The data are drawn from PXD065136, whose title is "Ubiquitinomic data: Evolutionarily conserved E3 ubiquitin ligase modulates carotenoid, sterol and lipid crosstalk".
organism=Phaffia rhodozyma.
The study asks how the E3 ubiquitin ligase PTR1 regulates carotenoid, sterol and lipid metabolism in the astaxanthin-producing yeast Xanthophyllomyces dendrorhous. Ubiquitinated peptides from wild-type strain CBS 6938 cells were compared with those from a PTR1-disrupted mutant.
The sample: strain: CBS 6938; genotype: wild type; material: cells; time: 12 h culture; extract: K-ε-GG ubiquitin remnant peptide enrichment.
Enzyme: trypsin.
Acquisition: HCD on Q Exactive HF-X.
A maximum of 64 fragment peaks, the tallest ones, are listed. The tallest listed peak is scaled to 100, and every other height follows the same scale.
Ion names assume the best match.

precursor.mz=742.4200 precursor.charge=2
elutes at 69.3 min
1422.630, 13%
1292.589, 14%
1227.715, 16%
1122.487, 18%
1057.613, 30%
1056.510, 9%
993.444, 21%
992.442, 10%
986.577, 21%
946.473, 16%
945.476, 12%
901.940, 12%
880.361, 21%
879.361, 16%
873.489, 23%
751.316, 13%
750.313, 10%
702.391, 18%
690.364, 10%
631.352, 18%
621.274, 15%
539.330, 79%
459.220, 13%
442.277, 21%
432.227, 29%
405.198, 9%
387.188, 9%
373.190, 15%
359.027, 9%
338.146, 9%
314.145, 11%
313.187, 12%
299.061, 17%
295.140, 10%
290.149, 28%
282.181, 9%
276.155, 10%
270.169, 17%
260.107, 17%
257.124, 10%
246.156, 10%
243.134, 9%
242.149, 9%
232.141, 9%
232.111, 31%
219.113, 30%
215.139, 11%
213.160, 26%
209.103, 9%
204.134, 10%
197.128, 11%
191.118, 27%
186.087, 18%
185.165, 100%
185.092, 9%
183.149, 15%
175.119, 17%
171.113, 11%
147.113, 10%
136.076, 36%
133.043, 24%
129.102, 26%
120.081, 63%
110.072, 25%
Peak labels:
m/z 175.12: y1 +R
m/z 246.16: y2 +A
m/z 631.35: y6
m/z 873.49: y7 +K(+114.04)
m/z 986.58: y8 +I
m/z 1057.61: y9 +A
m/z 1227.72: y11 +GL
m/z 186.09: b2 +NA
m/z 257.12: b3 +A
m/z 314.15: b4 +G
Proposed peptides: {"NAAGLAIK(+114.04)NALSAR": "90%"}
Mods: a diglycine remnant of ubiquitin on K8
Molecular formula: C62H110N22O20
Mass error: -0.8 ppm
Explained intensity: 14%
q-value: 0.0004
Source protein: Importin-95 (A0A0F7SRJ2)
Residues: 55-68
Observed mass: 1482.825 Da
Stretches of unproven order: N1-A2, N9-S12